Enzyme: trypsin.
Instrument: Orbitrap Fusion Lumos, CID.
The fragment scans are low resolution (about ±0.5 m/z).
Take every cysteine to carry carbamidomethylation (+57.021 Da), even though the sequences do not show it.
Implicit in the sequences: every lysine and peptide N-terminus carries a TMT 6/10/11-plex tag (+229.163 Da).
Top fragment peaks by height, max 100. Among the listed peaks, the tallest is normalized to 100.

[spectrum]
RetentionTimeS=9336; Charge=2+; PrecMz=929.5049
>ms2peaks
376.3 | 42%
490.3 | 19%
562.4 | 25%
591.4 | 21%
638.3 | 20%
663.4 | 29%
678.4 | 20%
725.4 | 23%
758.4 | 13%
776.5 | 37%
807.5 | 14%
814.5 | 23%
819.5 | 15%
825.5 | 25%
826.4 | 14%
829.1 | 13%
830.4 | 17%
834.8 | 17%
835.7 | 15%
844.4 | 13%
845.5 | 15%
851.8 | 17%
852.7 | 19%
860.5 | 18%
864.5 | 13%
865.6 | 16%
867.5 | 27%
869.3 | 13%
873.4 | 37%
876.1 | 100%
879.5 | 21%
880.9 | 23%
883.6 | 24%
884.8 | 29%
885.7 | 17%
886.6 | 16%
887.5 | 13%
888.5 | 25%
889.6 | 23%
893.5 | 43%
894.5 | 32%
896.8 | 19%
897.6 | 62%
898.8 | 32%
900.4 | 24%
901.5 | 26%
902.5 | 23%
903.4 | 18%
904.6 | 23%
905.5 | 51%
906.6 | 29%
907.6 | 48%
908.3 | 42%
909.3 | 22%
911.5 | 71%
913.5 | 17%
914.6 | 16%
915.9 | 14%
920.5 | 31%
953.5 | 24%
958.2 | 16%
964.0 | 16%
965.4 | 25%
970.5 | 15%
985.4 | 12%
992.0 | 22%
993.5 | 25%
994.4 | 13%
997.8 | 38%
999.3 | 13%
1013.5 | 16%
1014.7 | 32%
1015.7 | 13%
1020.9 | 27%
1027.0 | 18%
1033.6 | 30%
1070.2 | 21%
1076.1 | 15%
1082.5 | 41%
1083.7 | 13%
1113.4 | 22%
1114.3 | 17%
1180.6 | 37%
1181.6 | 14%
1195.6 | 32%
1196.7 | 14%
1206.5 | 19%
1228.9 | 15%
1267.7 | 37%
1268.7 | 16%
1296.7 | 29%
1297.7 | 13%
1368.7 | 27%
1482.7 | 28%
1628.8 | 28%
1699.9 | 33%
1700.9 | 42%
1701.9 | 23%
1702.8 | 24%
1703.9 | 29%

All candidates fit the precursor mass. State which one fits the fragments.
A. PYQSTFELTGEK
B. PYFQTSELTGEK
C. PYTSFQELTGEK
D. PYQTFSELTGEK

C, sequence PYTSFQELTGEK. Matches among the b and y ions: 12 for A, 12 for B, 18 for C and 12 for D.

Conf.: very strong
Marked peaks: 376.3 (y1), 562.4 (y3), 663.4 (y4), 776.5 (y5), 905.5 (y6), 1033.6 (y7), 1180.6 (y8), 1267.7 (y9), 1368.7 (y10), 490.3 (b2), 591.4 (b3), 678.4 (b4), 825.5 (b5), 953.5 (b6), 1082.5 (b7), 1195.6 (b8), 1296.7 (b9), 1482.7 (b11), 888.5 (y6-NH3), 807.5 (b5-H2O), 920.5 (prec-H2O++), 826.4 (b5 isotope), 906.6 (y6 isotope), 1083.7 (b7 isotope), 1181.6 (y8 isotope), 1196.7 (b8 isotope), 1268.7 (y9 isotope), 1297.7 (b9 isotope)